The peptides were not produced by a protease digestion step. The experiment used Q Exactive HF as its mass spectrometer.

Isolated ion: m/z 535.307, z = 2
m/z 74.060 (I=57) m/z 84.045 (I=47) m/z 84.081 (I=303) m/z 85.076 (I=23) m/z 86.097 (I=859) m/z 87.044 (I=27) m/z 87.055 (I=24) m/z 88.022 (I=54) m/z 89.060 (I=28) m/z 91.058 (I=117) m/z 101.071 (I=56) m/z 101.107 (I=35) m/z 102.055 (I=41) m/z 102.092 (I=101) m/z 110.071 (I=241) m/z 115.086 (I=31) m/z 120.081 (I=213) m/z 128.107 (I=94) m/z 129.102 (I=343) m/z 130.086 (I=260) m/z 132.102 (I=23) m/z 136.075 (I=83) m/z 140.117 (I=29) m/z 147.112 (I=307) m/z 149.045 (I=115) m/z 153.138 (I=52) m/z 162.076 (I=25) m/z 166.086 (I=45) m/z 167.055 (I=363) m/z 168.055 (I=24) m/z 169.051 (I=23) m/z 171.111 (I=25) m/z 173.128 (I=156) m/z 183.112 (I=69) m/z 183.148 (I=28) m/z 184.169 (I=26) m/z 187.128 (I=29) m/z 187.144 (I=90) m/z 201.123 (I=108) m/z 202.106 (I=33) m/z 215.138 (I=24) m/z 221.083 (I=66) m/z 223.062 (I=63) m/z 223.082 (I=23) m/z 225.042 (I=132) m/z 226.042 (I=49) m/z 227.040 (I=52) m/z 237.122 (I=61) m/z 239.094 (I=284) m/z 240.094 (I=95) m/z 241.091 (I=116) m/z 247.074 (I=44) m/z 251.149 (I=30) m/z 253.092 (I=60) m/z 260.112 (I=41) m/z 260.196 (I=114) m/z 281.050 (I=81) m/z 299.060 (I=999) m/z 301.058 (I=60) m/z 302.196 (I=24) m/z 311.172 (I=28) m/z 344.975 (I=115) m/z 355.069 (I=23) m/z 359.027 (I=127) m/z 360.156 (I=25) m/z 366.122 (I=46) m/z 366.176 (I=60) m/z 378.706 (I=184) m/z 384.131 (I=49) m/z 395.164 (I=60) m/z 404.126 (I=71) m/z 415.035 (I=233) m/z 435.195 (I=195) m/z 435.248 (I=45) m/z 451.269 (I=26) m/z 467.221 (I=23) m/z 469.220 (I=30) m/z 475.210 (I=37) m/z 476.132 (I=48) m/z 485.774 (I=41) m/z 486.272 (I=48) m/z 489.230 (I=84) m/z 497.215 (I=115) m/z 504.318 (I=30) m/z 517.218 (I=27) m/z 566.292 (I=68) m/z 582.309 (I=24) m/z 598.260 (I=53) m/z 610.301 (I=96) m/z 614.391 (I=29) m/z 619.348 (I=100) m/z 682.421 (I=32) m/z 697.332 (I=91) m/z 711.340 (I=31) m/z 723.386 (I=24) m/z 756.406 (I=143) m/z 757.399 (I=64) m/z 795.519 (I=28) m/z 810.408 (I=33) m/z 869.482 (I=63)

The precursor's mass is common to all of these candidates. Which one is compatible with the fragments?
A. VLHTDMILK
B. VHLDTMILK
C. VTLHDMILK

The peptide is VTLHDMILK (C). Matched b and y ions: 9 for A, 7 for B and 14 for C.

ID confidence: high, 99%
Ions assigned: 74.060 is imm. T, 84.081 is imm. K-17, 86.097 is imm. L/I, 101.107 is imm. K, 110.071 is imm. H, 129.102 is y1-18, 130.086 is y1-17, 147.112 is y1, 173.128 is a2, 183.112 is b2-18, 201.123 is b2, 260.196 is y2, 360.156 is internal DMI, 366.176 is internal LHD, 378.706 is y6^2, 384.131 is internal HDM, 435.248 is y7^2, 451.269 is b4, 467.221 is internal TLHD, 485.774 is y8^2, 486.272 is y8^2 isotope, 497.215 is internal LHDM, 504.318 is y4, 566.292 is b5, 619.348 is y5, 697.332 is b6, 756.406 is y6, 757.399 is y6 isotope, 810.408 is b7, 869.482 is y7